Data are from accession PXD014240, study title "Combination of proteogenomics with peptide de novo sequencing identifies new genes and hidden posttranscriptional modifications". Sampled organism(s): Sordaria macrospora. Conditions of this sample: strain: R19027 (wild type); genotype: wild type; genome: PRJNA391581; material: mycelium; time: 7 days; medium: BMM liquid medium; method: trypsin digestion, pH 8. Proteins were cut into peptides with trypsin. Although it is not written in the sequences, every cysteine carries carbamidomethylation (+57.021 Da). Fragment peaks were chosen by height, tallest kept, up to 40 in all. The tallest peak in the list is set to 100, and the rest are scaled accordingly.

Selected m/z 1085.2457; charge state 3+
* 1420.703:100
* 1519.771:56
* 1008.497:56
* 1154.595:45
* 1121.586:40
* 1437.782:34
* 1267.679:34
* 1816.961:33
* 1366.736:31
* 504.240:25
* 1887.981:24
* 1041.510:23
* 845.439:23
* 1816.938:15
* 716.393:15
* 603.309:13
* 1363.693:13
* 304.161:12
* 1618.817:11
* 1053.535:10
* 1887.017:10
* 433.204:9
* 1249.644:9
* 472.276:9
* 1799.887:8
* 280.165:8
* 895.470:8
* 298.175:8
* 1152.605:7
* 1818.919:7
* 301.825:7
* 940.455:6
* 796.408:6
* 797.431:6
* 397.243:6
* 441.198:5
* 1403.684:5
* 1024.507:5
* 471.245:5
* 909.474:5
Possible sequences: {"TLKEPDIDELLVAPTVVGNQLYELVAEER": "firm"}
Calculated monoisotopic mass: 3252.7129 Da | Precursor mass error: +0.7 ppm | Intensity explained: 83% | Bond coverage: 18 of 28 | From protein: Uncharacterized protein (SMACR_08991, A0A8S9A203) | Location: 501-529 | Species: Sordaria macrospora | Observed mass: 3252.715 Da
Peaks accounted for:
* 1420.703:100 "y12"
* 1519.771:56 "y13"
* 1008.497:56 "y8"
* 1154.595:45 "b10"
* 1121.586:40 "y9"
* 1437.782:34 "b13"
* 1267.679:34 "b11"
* 1816.961:33 "?"
* 1366.736:31 "b12"
* 504.240:25 "y4"
* 1887.981:24 "y17"
* 1041.510:23 "b9"
* 845.439:23 "y7"
* 1816.938:15 "y16"
* 716.393:15 "y6"
* 603.309:13 "y5"
* 1363.693:13 "y11"
* 304.161:12 "y2"
* 1618.817:11 "?"
* 1053.535:10 "?"
* 1887.017:10 "?"
* 433.204:9 "y3"
* 1249.644:9 "y10"
* 472.276:9 "b4"
* 1799.887:8 "?"
* 280.165:8 "int. PTV-H2O"
* 895.470:8 "?"
* 298.175:8 "int. PTV"
* 1152.605:7 "?"
* 1818.919:7 "?"
* 301.825:7 "?"
* 940.455:6 "?"
* 796.408:6 "?"
* 797.431:6 "?"
* 397.243:6 "int. PTVV"
* 441.198:5 "int. PDID"
* 1403.684:5 "y12-NH3"
* 1024.507:5 "?"
* 471.245:5 "int. IDEL"
* 909.474:5 "?"